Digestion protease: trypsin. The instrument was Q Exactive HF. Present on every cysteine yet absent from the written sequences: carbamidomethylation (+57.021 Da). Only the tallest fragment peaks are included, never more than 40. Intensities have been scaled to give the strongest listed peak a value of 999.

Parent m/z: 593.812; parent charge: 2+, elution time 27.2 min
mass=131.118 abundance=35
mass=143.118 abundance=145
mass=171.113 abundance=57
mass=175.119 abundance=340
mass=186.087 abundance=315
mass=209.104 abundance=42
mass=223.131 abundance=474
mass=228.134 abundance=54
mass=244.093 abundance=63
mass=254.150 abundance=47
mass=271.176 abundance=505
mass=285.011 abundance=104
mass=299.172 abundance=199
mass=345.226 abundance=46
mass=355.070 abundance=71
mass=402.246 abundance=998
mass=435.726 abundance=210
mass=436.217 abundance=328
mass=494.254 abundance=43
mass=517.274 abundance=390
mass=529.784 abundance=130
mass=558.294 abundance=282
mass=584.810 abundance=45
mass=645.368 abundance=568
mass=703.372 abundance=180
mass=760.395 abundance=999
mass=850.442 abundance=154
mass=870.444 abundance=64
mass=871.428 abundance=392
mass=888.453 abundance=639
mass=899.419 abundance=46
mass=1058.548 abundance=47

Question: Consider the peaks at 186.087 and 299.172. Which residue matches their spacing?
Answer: The distance between the peaks is 113.085, which fits the residue mass of leucine or isoleucine (L/I), 113.084.

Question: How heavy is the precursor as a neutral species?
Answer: 1185.609 Da, i.e. (m/z − 1.00728) × 2.

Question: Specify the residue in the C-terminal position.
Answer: Residue: arginine (R).

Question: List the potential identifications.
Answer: AGGLQDKDGGLR
Est. probability: 0.99
Runners-up: -

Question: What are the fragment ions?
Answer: 760.395 is y7, 402.246 is y4, 888.453 is y8, 645.368 is y6, 271.176 is y2-NH3, 871.428 is y8-NH3, 517.274 is y5, 175.119 is y1, 436.217 is y8-NH3 2+, 186.087 is b3, 558.294 is y11 2+, 435.726 is y8-H2O 2+, 299.172 is b4, 143.118 is int. GL-CO, 529.784 is y10 2+, 870.444 is y8-H2O, 244.093 is int. QD, 171.113 is int. GL, 228.134 is int. GGL, 899.419 is b10, 345.226 is y3, 584.810 is parent-H2O 2+

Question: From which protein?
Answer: NAD(P)-binding domain-containing protein (KK1_033582, A0A151RQS3), residues 246 to 257.

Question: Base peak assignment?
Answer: m/z 760.395 is labelled y7, which refers to the last 7 residues (DKDGGLR), charge 1+.